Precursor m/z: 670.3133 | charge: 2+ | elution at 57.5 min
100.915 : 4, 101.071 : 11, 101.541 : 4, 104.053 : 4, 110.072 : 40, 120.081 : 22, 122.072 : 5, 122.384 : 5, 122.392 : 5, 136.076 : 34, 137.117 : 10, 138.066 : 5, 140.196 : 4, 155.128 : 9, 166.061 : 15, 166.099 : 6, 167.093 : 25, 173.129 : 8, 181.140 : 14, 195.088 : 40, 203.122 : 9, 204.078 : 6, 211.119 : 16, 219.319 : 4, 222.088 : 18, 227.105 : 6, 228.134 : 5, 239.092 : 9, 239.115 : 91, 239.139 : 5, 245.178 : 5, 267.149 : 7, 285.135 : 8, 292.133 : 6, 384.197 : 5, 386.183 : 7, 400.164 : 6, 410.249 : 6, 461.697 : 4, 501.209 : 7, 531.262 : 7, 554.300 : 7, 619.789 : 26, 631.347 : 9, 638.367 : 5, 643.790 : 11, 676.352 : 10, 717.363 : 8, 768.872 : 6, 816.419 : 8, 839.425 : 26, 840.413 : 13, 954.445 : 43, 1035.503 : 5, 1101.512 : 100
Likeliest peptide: THFDYQFGYR[+6.0201] - secure, 99%
Modifications: a heavy SILAC label on R10; Precursor mass error: +2.4 ppm; Bond coverage: 6 of 9; Protein match: La-related protein 1 (LARP1, Q6PKG0); Residues: 357-366; Species: Homo sapiens; Observed mass: 1338.612 Da; Order not fixed by the main ion series: Q6-Y9
Assignments:
101.071  immonium Q
110.072  immonium H
120.081  immonium F
136.076  immonium Y
181.140  y1
211.119  a2
239.115  b2
285.135  internal-HF
384.197  y3-17
386.183  b3
400.164  internal-HFD
501.209  b4
531.262  y4-17
619.789  y9^2+
676.352  y5
954.445  y7
1101.512  y8

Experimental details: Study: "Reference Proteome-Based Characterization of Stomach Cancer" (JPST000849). Sampled organism(s): Homo sapiens. Recorded for this sample: strain: SNU-16; material: cells; health: stomach cancer; fraction: fraction 6. The proteins were cleaved with trypsin. Fragmentation: HCD; instrument: Q Exactive.